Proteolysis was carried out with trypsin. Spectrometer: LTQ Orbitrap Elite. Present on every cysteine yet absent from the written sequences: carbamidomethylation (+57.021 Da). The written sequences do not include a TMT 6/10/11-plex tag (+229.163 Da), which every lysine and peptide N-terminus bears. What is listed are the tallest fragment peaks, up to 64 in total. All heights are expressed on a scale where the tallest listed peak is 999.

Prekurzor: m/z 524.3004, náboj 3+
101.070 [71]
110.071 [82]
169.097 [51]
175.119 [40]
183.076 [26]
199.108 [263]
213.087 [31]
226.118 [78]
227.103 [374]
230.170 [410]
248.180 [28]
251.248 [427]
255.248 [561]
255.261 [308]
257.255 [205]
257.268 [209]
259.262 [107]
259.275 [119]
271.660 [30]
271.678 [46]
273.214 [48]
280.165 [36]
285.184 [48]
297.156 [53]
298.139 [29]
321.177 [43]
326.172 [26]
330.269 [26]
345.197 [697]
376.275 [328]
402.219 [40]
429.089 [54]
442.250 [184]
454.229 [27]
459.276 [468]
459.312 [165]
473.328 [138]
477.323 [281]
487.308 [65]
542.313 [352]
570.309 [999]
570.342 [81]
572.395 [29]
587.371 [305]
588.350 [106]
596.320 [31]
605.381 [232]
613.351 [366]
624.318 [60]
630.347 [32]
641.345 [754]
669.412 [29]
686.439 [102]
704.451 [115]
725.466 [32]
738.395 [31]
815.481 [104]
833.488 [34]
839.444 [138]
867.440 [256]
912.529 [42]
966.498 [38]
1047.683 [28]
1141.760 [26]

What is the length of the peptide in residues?
10 residues long.

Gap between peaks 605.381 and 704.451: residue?
A residue mass of 99.068, that of valine (V), matches the observed gap of 99.070.

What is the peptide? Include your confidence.
DPQAPEVQTK (confidence 0.99)

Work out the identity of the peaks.
376.275 [y1] | 477.323 [y2] | 605.381 [y3] | 704.451 [y4] | 833.488 [y5] | 345.197 [b1] | 442.250 [b2] | 570.309 [b3] | 641.345 [b4] | 738.395 [b5] | 867.440 [b6] | 459.312 [y2-H2O] | 587.371 [y3-H2O] | 588.350 [y3-NH3] | 686.439 [y4-H2O] | 815.481 [y5-H2O] | 912.529 [y6-H2O] | 624.318 [b4-NH3] | 542.313 [a3] | 613.351 [a4] | 839.444 [a6] | 169.097 [int. AP] | 199.108 [int. PE-CO] | 226.118 [int. PQ] | 227.103 [int. PE] | 297.156 [int. PQA] | 298.139 [int. APE] | 326.172 [int. PEV] | 454.229 [int. PEVQ] | 101.070 [imm. Q] | 230.170 [intact tag]

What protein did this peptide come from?
Liver carboxylesterase 2-like (A0A3Q2CHP4), residues 25 to 34 (shared; other genes: 4).

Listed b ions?
b1, b2, b3, b4, b5 and b6.

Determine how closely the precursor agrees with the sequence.
Against the calculated m/z of 524.2995, the error is +1.6 ppm.